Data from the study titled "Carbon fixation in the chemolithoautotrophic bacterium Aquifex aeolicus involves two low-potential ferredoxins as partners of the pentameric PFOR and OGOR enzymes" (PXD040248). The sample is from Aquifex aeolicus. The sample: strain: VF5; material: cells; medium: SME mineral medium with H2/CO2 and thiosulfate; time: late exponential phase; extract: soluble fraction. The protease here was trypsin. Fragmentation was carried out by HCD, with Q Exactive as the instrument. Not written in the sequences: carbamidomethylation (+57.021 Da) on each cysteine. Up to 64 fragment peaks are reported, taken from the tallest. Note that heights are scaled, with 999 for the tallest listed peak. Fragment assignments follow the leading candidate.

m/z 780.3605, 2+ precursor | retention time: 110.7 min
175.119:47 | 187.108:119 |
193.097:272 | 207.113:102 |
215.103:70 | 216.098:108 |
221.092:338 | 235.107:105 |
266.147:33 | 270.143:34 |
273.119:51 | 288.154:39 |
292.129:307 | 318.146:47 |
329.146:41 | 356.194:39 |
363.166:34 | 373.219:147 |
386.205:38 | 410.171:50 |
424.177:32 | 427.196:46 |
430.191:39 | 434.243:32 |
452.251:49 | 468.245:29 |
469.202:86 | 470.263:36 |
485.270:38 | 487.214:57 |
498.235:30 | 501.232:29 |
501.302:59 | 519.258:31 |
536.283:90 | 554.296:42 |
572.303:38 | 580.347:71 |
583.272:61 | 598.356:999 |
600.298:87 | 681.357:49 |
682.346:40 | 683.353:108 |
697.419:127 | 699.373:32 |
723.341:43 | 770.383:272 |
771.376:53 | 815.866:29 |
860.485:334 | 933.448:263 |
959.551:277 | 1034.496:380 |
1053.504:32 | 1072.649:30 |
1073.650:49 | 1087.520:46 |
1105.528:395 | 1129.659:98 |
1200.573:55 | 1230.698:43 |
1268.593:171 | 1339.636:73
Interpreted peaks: y(1) = 175.119 | y(3) = 373.219 | y(4) = 536.283 | y(5) = 683.353 | y(6) = 770.383 | y(7) = 933.448 | y(8) = 1034.496 | y(9) = 1105.528 | y(10) = 1268.593 | y(11) = 1339.636 | b(2) = 221.092 | b(3) = 292.129 | y(3)-NH3 = 356.194 | y(4)-NH3 = 519.258 | y(9)-H2O = 1087.520 | a(2) = 193.097 | int. YA-CO = 207.113 | int. YA = 235.107
Best hit: GYAYATYSFYPTR 99%
Mods: none | Elemental formula: C75H98N16O21 | Intensity explained: 46% | Cleavages seen: 10 of 12 | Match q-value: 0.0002 | From protein: Insulinase family protein (ENJ61_03660, A0A7C5L958) | Residues: 297-309
Another precursor seems to contribute: DVNTGLVYVPPASVK/2 at m/z 779.93, with b(2) = 215.103 | b(3) = 329.146 | b(4) = 430.191 | b(5) = 487.214 | y(5) = 501.302 | y(6) = 598.356 | b(6) = 600.298 | y(8) = 860.485 | y(9) = 959.551 | y(11) = 1129.659